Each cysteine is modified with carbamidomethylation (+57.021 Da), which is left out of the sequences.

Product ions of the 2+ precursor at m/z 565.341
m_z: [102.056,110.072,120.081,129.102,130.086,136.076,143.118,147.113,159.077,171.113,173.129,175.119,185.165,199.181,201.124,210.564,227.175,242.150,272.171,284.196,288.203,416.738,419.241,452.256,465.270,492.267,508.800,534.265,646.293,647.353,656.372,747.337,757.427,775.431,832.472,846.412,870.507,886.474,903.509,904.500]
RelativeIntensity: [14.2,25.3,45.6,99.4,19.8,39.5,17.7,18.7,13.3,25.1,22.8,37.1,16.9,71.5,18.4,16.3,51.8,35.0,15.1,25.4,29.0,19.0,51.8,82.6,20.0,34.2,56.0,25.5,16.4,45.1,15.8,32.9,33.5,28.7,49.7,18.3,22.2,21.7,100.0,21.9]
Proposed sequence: ILAGKIDFPR
Confidence: 99%
PTMs: none | Chemical formula: C53H88N14O13 | Calculated mass: 1128.6655 Da | Bonds covered: 8 of 9 | From protein: cAMP-dependent protein kinase catalytic subunit PRKX (PRKX, P51817) | Position in protein: 256-265 | Organism: Homo sapiens | Observed mass: 1128.667 Da | Order taken from the database: G4-K5
Peak labels:
- y1, 175.119
- y2, 272.171
- y3, 419.241
- y4, 534.265
- y5, 647.353
- y7, 832.472
- y7²⁺, 416.738
- y8, 903.509
- y8²⁺, 452.256
- y9²⁺, 508.800
- b2, 227.175
- y6-H2O, 757.427
- y8-NH3, 886.474
- a2, 199.181
- int(LAG), 242.150
- immonium F, 120.081

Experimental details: The sample was obtained from Homo sapiens. Peptides were produced with trypsin as the protease. Fragmentation by HCD.